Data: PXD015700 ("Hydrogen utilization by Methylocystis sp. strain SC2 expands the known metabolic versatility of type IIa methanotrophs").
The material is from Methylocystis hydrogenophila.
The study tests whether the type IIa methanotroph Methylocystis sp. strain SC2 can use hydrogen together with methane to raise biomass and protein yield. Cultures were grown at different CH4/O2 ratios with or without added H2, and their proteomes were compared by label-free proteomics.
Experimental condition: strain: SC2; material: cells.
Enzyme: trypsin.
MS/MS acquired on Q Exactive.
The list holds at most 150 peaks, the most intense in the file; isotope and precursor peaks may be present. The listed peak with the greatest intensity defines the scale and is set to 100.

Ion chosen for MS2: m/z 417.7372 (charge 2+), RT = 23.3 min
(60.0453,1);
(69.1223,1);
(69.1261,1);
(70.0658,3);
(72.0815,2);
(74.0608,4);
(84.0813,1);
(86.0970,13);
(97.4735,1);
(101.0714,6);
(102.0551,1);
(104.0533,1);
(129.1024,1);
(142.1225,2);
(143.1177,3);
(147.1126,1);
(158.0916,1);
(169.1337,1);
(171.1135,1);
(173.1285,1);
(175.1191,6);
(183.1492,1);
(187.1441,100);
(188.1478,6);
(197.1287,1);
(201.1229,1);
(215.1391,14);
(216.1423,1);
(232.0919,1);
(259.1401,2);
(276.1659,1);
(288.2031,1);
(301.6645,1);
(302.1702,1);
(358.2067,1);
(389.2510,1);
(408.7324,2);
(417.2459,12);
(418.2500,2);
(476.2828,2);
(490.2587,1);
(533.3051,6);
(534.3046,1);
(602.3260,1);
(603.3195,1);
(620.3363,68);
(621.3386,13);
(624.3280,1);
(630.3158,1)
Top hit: TISGSITR (almost certain)
Mods: none | Molecular formula: C34H63N11O13 | Monoisotopic mass: 833.4607 Da | Precursor error: -1.0 ppm | Bond coverage: 6 of 7 | Source protein: Small ribosomal subunit protein uS2 (rpsB, A0A3G8M3G0) | Protein positions: 108-115 | Measured neutral mass: 833.460 Da | Residues the ladder does not order: T1-I2
Peak labels:
60.0453 → Imm-S
74.0608 → a1
86.0970 → Imm-L/I
158.0916 → y1-NH3
173.1285 → internal IS-CO
175.1191 → y1
187.1441 → a2
188.1478 → a2 13C
197.1287 → b2-H2O
201.1229 → internal IS
215.1391 → b2
216.1423 → b2 13C
232.0919 → internal SGS
259.1401 → y2-NH3
276.1659 → y2
301.6645 → y6-H2O²⁺
302.1702 → b3
358.2067 → y7-H2O²⁺
389.2510 → y3
408.7324 → precursor-H2O²⁺
476.2828 → y4
533.3051 → y5
534.3046 → y5 13C
602.3260 → y6-H2O
620.3363 → y6
621.3386 → y6 13C